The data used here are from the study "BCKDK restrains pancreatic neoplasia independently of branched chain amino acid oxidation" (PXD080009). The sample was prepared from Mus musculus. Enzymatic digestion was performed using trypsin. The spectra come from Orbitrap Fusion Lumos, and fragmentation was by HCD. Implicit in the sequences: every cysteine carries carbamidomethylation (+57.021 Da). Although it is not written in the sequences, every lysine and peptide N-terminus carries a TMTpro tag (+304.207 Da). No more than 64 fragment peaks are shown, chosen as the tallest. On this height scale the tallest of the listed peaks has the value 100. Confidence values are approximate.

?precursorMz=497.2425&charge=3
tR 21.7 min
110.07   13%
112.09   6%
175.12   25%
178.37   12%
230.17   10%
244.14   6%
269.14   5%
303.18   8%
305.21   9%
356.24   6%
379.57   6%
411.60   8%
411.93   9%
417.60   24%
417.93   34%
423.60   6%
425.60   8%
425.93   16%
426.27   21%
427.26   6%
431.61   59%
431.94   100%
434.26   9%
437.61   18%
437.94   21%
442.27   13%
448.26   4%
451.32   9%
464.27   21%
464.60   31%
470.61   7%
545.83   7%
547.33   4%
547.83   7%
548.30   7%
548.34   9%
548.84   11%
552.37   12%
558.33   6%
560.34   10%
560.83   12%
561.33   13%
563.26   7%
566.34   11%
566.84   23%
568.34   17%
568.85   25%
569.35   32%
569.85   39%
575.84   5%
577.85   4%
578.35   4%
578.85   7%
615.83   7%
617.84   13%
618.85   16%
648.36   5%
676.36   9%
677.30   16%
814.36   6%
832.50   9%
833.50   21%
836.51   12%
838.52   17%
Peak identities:
175.12	y1
303.18	y2
563.26	y4
677.30	y5
814.36	y6
434.26	b1
548.30	b2
676.36	b3
648.36	a3
110.07	Imm-H
112.09	Imm-R-NH3
305.21	intact tag
Peptide: ENQHNMEQR [90%]
Precursor mass error: -0.5 ppm | Explained intensity: 13% | Source protein: Caveolae-associated protein 2 (Cavin2, Q63918) | Protein positions: 74-82 | Organism: Mus musculus | Residues whose order the peaks leave open: M6-E7